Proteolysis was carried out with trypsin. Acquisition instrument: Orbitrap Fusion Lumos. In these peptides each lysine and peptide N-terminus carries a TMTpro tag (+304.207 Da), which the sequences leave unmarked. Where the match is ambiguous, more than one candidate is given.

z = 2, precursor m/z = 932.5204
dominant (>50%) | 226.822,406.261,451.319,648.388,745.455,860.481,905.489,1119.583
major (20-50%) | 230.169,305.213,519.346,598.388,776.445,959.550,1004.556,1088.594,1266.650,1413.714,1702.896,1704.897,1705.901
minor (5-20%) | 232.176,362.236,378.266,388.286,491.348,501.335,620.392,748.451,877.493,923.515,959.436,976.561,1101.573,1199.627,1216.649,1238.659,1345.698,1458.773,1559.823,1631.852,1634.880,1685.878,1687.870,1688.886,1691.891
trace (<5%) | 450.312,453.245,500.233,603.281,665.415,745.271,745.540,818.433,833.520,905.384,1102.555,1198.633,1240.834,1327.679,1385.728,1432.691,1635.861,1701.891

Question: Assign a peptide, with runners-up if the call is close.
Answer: TLEQEVDFFK (confidence 0.99)

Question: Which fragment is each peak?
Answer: 305.21 -> tag ion; 378.27 -> a1; 406.26 -> b1; 451.32 -> y1; 491.35 -> a2; 500.23 -> int LEQE; 501.34 -> b2-H2O; 519.35 -> b2; 598.39 -> y2; 620.39 -> a3; 648.39 -> b3; 745.46 -> y3; 748.45 -> a4; 776.45 -> b4; 860.48 -> y4; 877.49 -> a5; 905.49 -> b5; 923.52 -> precursor-H2O++; 959.55 -> y5; 976.56 -> a6; 1004.56 -> b6; 1088.59 -> y6; 1101.57 -> b7-H2O; 1102.56 -> b7-NH3; 1119.58 -> b7; 1198.63 -> y7-H2O; 1199.63 -> y7-NH3; 1216.65 -> y7; 1238.66 -> a8; 1266.65 -> b8; 1327.68 -> y8-H2O; 1345.70 -> y8; 1385.73 -> a9; 1413.71 -> b9; 1458.77 -> y9

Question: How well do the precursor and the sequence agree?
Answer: The calculated value is m/z 932.5210, and the resulting error is -0.7 ppm.